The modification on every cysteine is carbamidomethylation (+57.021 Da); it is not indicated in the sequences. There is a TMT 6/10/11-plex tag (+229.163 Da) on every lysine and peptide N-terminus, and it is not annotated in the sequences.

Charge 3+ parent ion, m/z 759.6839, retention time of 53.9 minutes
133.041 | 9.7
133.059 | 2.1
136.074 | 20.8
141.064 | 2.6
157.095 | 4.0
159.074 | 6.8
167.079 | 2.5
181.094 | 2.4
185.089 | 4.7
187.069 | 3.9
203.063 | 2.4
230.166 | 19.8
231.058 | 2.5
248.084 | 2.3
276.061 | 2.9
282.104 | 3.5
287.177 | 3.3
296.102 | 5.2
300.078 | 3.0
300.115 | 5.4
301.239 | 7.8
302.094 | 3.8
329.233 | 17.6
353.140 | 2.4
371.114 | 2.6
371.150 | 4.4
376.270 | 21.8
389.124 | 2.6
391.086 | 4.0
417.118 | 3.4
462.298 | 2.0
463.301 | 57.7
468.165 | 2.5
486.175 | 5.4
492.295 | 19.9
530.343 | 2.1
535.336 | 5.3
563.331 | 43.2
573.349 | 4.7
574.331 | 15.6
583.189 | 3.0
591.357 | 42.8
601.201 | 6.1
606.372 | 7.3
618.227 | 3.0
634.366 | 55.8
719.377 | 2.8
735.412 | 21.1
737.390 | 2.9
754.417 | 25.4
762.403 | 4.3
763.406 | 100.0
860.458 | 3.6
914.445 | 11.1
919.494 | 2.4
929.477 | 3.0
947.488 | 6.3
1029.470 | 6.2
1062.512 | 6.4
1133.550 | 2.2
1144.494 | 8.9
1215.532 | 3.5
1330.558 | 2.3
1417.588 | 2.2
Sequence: VYAAEPSN[+0.9840]ADDCYQSK
How sure: high, 99%
Elemental formula: C92[13C]8H151N21[15N]2O35S; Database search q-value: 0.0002; Source protein: Serine racemase (Srr, Q9QZX7); Location: 206-221; Protein's organism: Mus musculus; Measured neutral mass: 2276.030 Da; Residues the ladder does not order: none
Interpreted peaks: [(133.041, "C(cam) immonium"), (136.074, "Y immonium"), (157.095, "internal PS-28"), (159.074, "internal N[+0.9840]A-28"), (167.079, "internal PS-18"), (185.089, "internal PS"), (187.069, "internal N[+0.9840]A"), (203.063, "internal SN[+0.9840]"), (230.166, "whole tag"), (231.058, "internal DD"), (276.061, "internal DC"), (282.104, "internal PSN[+0.9840]-18"), (287.177, "y(3)-18(2+)"), (300.115, "internal PSN[+0.9840]"), (301.239, "a(1)"), (302.094, "internal N[+0.9840]AD"), (329.233, "b(1)"), (371.150, "internal PSN[+0.9840]A"), (376.270, "y(1)"), (389.124, "internal SN[+0.9840]AD"), (391.086, "internal DDC"), (417.118, "internal N[+0.9840]ADD"), (463.301, "y(2)"), (486.175, "internal PSN[+0.9840]AD"), (492.295, "b(2)"), (535.336, "a(3)"), (563.331, "b(3)"), (573.349, "y(3)-18"), (574.331, "y(3)-17"), (591.357, "y(3)"), (601.201, "internal PSN[+0.9840]ADD"), (606.372, "a(4)"), (634.366, "b(4)"), (735.412, "a(5)"), (737.390, "y(4)-17"), (754.417, "y(4)"), (763.406, "b(5)"), (860.458, "b(6)"), (914.445, "y(5)"), (919.494, "a(7)"), (929.477, "b(7)-18"), (947.488, "b(7)"), (1029.470, "y(6)"), (1062.512, "b(8)"), (1133.550, "b(9)"), (1144.494, "y(7)"), (1215.532, "y(8)"), (1330.558, "y(9)"), (1417.588, "y(10)")]

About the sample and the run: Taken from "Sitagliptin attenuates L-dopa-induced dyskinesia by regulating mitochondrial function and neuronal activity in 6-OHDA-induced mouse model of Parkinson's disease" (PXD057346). In terms of species, the sample is from Mus musculus. Proteins were subjected to digestion with trypsin. Data were collected with HCD fragmentation on Orbitrap Exploris 240.